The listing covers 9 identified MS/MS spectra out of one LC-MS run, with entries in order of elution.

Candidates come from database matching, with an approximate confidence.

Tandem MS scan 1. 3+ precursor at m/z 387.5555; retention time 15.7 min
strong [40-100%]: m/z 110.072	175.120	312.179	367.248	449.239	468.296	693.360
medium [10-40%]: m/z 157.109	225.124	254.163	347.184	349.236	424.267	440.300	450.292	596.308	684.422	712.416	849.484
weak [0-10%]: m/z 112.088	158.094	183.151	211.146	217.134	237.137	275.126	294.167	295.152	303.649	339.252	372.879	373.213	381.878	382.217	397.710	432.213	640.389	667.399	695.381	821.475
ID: RPLTPFHHR
Probability: 0.99
Taxon: Homo sapiens
Labelled peaks: 175.120 y1; 312.179 y2; 449.239 y3; 225.124 y3++; 596.308 y4; 693.360 y5; 347.184 y5++; 397.710 y6++; 254.163 b2; 367.248 b3; 468.296 b4; 712.416 b6; 849.484 b7; 157.109 y1-H2O; 158.094 y1-NH3; 294.167 y2-H2O; 295.152 y2-NH3; 432.213 y3-NH3; 237.137 b2-NH3; 349.236 b3-H2O; 339.252 a3; 440.300 a4; 684.422 a6; 381.878 precursor-NH3+++; 183.151 int(PL-CO); 211.146 int(PL); 275.126 int(HH); 110.072 imm(H); 112.088 imm(R-NH3)

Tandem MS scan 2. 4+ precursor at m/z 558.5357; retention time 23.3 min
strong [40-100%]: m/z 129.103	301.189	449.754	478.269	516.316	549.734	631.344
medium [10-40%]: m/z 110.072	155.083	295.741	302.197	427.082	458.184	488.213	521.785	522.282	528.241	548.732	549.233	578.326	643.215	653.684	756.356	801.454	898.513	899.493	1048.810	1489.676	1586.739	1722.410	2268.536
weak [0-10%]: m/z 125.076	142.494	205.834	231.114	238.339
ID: VKEGN[Deamidated]GTSNSTLSGPGLDSKPGK
Probability: 0.85
Taxon: Homo sapiens
Labelled peaks: 301.189 y3; 516.316 y5; 631.344 y6; 801.454 y8; 898.513 y9; 449.754 y9++; 478.269 y10++; 521.785 y11++; 578.326 y12++; 129.103 y1-H2O; 756.356 b8-H2O; 155.083 int(GP); 522.282 y11++ 13C

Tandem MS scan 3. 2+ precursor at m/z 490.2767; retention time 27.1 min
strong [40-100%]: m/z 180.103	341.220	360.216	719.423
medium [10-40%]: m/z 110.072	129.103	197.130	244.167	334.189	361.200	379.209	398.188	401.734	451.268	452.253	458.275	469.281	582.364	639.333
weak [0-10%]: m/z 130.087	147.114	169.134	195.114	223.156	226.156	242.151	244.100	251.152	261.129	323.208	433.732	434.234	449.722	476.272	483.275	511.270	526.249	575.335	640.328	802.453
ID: LM[Oxidation]HIQPPK
Probability: 0.99
Taxon: Homo sapiens
Labelled peaks: 147.114 y1; 244.167 y2; 341.220 y3; 469.281 y4; 582.364 y5; 719.423 y6; 360.216 y6++; 433.732 y7++; 261.129 b2; 398.188 b3; 511.270 b4; 639.333 b5; 129.103 y1-H2O; 130.087 y1-NH3; 226.156 y2-H2O; 323.208 y3-H2O; 451.268 y4-H2O; 452.253 y4-NH3; 401.734 y7-CH4SO++; 197.130 b2-CH4SO; 334.189 b3-CH4SO; 575.335 b5-CH4SO; 483.275 a4; 458.275 precursor-CH4SO++; 195.114 int(PP); 223.156 int(HI-CO); 242.151 int(IQ); 251.152 int(HI); 379.209 int(HIQ); 526.249 int(M[Oxidation]HIQ); 110.072 imm(H)

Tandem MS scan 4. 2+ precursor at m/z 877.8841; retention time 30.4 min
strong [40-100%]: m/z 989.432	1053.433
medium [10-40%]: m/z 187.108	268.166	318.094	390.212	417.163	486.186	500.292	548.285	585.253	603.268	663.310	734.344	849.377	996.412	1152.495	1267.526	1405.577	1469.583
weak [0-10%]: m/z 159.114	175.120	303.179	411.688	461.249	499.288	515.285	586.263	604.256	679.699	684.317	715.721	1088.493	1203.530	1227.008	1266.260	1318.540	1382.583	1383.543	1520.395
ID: VSVSDDVGM[Oxidation]DADSASQR
Probability: 0.99
Taxon: Homo sapiens
Labelled peaks: 175.120 y1; 303.179 y2; 390.212 y3; 461.249 y4; 548.285 y5; 663.310 y6; 734.344 y7; 849.377 y8; 996.412 y9; 1053.433 y10; 1152.495 y11; 1267.526 y12; 1469.583 y14; 187.108 b2; 603.268 b6; 989.432 y10-CH4SO; 1203.530 y12-CH4SO; 268.166 b3-H2O; 585.253 b6-H2O; 684.317 b7-H2O; 159.114 a2; 318.094 int(SDD); 417.163 int(VSDD)

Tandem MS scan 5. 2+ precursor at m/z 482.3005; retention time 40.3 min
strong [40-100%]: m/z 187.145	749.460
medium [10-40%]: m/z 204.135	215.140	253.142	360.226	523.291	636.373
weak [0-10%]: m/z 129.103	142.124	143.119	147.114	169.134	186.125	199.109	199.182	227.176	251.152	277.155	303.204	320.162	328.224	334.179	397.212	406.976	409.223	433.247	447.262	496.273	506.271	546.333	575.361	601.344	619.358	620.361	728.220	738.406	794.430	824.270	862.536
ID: TILLYGVGK
Probability: 0.99
Taxon: Homo sapiens
Labelled peaks: 147.114 y1; 204.135 y2; 303.204 y3; 360.226 y4; 523.291 y5; 636.373 y6; 749.460 y7; 862.536 y8; 215.140 b2; 328.224 b3; 129.103 y1-H2O; 186.125 y2-H2O; 187.145 a2; 199.182 int(IL-CO); 227.176 int(IL); 277.155 int(LY); 320.162 int(YGV); 334.179 int(LYG); 433.247 int(LYGV); 447.262 int(LLYG)

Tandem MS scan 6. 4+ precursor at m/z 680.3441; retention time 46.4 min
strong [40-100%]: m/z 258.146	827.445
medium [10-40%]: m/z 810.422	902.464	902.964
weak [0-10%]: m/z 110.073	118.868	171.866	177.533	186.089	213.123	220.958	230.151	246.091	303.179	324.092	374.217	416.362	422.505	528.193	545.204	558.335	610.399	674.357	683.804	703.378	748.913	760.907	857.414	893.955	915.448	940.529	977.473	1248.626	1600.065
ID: SGLLGQMNNPSTNGVNGHLPGDALAAGR
Probability: 0.90
Taxon: Homo sapiens
Labelled peaks: 303.179 y3; 374.217 y4; 558.335 y6; 827.445 y9; 940.529 y10; 674.357 y14++; 810.422 y17++; 902.464 y19++; 258.146 b3; 915.448 b9; 893.955 y19-NH3++; 230.151 a3; 186.089 int(GQ); 246.091 int(MN); 110.073 imm(H); 902.964 y19++ 13C

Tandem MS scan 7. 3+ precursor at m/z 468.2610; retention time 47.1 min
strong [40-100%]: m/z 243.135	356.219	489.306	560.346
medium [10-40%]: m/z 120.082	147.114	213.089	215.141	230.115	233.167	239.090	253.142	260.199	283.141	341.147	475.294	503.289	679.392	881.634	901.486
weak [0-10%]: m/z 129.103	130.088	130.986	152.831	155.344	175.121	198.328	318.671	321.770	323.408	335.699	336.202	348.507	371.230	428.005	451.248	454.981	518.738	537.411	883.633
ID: LELFPDQATQLK
Probability: 0.99
Taxon: Homo sapiens
Labelled peaks: 147.114 y1; 260.199 y2; 489.306 y4; 560.346 y5; 243.135 b2; 356.219 b3; 503.289 b4; 129.103 y1-H2O; 130.088 y1-NH3; 371.230 y3-NH3; 335.699 y6-H2O++; 215.141 a2; 475.294 a4; 213.089 int(PD); 230.115 int(TQ); 341.147 int(PDQ); 120.082 imm(F)

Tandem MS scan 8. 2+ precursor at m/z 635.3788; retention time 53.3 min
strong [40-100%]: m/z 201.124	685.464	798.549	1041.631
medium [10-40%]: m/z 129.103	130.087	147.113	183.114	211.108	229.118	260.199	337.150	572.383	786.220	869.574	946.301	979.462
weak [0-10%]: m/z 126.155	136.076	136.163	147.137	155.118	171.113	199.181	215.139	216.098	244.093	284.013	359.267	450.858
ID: EVGN[Deamidated]ALLNVVLK
Probability: 0.99
Taxon: Homo sapiens
Labelled peaks: 147.113 y1; 260.199 y2; 359.267 y3; 572.383 y5; 685.464 y6; 798.549 y7; 1041.631 y10; 229.118 b2; 129.103 y1-H2O; 130.087 y1-NH3; 211.108 b2-H2O; 201.124 a2; 244.093 int(GN[Deamidated]A)

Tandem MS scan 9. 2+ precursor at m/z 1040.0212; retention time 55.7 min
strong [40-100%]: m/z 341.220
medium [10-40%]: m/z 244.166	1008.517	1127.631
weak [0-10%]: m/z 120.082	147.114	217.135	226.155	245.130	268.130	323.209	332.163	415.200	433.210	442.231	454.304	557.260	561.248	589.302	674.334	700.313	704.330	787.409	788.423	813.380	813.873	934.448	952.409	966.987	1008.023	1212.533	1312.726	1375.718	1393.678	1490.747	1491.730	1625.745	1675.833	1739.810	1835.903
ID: FPSTGVDTM[Oxidation]PYWNLLPPK
Probability: 0.98
Taxon: Homo sapiens
Labelled peaks: 147.114 y1; 244.166 y2; 341.220 y3; 454.304 y4; 1127.631 y9; 1375.718 y11; 1490.747 y12; 245.130 b2; 332.163 b3; 433.210 b4; 589.302 b6; 704.330 b7; 952.409 b9; 1212.533 b11; 1625.745 b14; 226.155 y2-H2O; 323.209 y3-H2O; 415.200 b4-H2O; 217.135 a2; 1008.023 precursor-CH4SO++; 442.231 int(PSTGV); 557.260 int(PSTGVD); 561.248 int(PYWN); 674.334 int(PYWNL); 120.082 imm(F); 1008.517 precursor-CH4SO++ 13C

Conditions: Biological source: Homo sapiens. Digestion of the proteins employed trypsin. Ions fragmented via HCD.